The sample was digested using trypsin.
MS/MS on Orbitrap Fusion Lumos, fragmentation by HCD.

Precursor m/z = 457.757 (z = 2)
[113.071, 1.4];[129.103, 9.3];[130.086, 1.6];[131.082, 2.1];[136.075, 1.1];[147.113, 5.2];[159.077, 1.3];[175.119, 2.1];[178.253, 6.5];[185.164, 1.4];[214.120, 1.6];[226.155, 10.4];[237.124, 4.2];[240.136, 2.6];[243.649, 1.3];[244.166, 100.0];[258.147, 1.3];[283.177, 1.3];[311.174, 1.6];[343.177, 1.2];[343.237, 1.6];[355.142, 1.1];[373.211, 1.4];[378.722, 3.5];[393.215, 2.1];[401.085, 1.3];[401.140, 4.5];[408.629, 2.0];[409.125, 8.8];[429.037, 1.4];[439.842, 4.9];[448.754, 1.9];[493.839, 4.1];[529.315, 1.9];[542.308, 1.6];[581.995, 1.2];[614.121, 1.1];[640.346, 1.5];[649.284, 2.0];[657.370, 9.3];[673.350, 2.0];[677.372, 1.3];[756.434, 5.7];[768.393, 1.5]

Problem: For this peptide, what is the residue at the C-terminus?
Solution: Lysine (K)

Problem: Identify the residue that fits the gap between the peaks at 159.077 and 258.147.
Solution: Between the peaks lies a gap of 99.070, matching valine (V), for which the residue mass is 99.068.

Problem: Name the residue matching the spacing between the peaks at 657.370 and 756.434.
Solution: With a residue mass of 99.068, valine (V) matches the gap of 99.064.

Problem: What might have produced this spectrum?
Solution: GTVQRPEK
Est. probability: 99%

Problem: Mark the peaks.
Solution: y1 147.113 | y3 373.211 | y4 529.315 | y5 657.370 | y6 756.434 | y6(2+) 378.722 | b2 159.077 | b3 258.147 | b5 542.308 | b7 768.393 | y1-H2O 129.103 | y1-NH3 130.086 | y5-NH3 640.346 | b3-H2O 240.136 | b6-H2O(2+) 311.174 | a2 131.082 | precursor-H2O(2+) 448.754

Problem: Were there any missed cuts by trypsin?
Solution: Missed cleavages: none.

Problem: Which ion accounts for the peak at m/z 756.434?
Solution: m/z 756.434 represents y6, namely the last 6 residues (VQRPEK), charge 1+.

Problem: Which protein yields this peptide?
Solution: NAD kinase (nadK, Q2RIC1), residues 125 to 132 (shared; other genes: 1).